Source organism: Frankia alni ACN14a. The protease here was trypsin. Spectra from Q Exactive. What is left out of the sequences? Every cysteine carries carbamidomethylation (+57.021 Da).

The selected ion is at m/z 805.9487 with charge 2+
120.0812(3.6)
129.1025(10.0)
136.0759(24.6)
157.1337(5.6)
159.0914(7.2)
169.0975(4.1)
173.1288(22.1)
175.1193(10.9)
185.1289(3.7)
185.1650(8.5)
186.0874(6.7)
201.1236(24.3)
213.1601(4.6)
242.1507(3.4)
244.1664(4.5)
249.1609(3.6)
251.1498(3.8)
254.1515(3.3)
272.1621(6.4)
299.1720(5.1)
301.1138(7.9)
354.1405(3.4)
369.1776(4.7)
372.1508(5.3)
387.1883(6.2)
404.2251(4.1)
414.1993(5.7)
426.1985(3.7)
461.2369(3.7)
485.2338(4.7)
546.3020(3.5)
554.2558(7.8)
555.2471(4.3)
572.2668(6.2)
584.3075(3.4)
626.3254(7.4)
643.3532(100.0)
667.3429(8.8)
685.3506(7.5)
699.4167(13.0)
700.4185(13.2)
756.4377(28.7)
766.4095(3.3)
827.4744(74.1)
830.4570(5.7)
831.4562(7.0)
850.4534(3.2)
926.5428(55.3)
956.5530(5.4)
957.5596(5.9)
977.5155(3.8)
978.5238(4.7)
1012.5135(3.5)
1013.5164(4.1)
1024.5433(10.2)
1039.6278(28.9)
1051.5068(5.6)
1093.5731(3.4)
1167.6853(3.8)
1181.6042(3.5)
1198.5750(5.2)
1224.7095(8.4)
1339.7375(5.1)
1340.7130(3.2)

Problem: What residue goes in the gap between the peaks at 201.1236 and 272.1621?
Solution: Gap: 71.0385 | Match: alanine (A) | Residue mass: 71.0371

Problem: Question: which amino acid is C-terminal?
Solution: Arginine, symbol R.

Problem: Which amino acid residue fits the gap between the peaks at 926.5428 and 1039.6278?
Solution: For a gap of 113.0850, the match is leucine or isoleucine (L/I), with residue mass 113.0841.

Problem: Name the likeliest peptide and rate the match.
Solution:
#1 SLADGQLVALPGGGSLR	0.99

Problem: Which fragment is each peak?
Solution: 157.13 (internal-LA-CO), 173.13 (a_2), 175.12 (y_1), 185.13 (internal-LA), 185.17 (internal-LV-CO), 186.09 (internal-GQ), 201.12 (b_2), 213.16 (internal-LV), 242.15 (internal-QL), 244.17 (a_3), 254.15 (b_3-H2O), 272.16 (b_3), 299.17 (internal-GQL), 301.11 (internal-DGQ), 369.18 (b_4-H2O), 372.15 (internal-ADGQ), 387.19 (b_4), 414.20 (internal-DGQL), 426.20 (b_5-H2O), 546.30 (y_6), 554.26 (b_6-H2O), 555.25 (b_6-NH3), 572.27 (b_6), 626.33 (y_7-NH3), 643.35 (y_7), 667.34 (b_7-H2O), 685.35 (b_7), 756.44 (y_8), 766.41 (b_8-H2O), 827.47 (y_9), 926.54 (y_10), 1039.63 (y_11), 1167.69 (y_12), 1224.71 (y_13), 1339.74 (y_14)

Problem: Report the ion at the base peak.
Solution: Assignment for m/z 643.3532: y_7, i.e. the last 7 residues (PGGGSLR), charge 1+.

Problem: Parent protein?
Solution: Hydrolase (FRAAL2243, Q0RNJ6), residues 99 to 115.